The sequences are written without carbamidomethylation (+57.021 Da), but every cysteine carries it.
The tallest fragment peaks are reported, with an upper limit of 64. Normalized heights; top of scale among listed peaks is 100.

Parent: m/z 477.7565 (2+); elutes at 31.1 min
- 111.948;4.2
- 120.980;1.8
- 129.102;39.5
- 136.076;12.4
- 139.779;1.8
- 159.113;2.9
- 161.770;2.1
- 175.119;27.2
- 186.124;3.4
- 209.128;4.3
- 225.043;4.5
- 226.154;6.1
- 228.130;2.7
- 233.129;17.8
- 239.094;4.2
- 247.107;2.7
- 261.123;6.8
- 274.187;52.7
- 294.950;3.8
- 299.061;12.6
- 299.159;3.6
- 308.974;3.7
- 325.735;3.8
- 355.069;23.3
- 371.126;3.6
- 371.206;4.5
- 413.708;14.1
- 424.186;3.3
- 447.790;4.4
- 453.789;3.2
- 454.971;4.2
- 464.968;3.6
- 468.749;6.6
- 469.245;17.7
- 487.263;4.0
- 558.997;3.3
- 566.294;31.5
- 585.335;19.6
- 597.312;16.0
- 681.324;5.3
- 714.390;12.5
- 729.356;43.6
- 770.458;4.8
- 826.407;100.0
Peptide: KPYYEVR
How sure: confident, 98%
Calculated monoisotopic mass: 953.4971 Da; Error: +1.4 ppm; Bonds covered: 5 of 6; Protein match: Dipeptidyl peptidase 3 (DPP3, Q9NY33); Observed mass: 953.498 Da
Explained peaks:
imm Y 136.076
y1 175.119
b2-NH3 209.128
b2 226.154
int PY-CO 233.129
int PY 261.123
y2 274.187
b3-H2O 371.206
y6(2+) 413.708
int PYY 424.186
parent-H2O(2+) 468.749
parent-NH3(2+) 469.245
y4 566.294
b5 681.324
y5 729.356
y6 826.407

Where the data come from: In terms of species, the sample is from Homo sapiens. The data were collected using HCD fragmentation.